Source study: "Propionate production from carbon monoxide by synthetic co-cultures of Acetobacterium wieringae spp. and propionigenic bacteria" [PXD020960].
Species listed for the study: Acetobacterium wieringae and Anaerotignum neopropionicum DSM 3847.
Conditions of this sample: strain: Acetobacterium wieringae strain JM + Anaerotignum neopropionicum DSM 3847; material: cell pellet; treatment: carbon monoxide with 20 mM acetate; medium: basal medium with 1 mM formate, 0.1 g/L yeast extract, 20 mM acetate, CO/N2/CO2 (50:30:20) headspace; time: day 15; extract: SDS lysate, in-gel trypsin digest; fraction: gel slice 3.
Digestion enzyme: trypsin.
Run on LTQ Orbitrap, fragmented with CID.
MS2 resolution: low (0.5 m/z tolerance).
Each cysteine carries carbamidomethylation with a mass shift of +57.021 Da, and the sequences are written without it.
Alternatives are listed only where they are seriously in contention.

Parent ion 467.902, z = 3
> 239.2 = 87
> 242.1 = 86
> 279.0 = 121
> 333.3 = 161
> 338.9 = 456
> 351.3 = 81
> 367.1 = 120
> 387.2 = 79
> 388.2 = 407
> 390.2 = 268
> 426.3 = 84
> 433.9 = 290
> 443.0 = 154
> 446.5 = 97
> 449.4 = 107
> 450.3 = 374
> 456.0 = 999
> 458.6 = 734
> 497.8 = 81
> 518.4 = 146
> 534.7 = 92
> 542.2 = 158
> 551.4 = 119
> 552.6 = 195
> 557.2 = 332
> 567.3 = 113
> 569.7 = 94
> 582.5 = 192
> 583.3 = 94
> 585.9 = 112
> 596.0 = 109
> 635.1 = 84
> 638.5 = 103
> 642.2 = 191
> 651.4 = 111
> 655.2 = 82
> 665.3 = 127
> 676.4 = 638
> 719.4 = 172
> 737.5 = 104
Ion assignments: 390.2 is y4+ | 665.3 is y6+ | 333.3 is y6++ | 426.3 is y8++ | 582.5 is y11++ | 239.2 is b2+ | 367.1 is b3+ | 551.4 is b5+ | 638.5 is b6+ | 737.5 is b7+ | 443.0 is b8++ | 557.2 is b10++ | 585.9 is b11++ | 518.4 is y5+ or y10++
ID: THQLASVM[Oxidation]QTGGR (prob. 0.99)
Modifications: oxidation on M8 | Chemical formula: C56H96N20O20S | Bonds covered: 9 of 12 | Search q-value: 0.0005 | Neutral mass: 1400.684 Da | Residues whose order the peaks leave open: T1-H2, L4-A5, G12-R13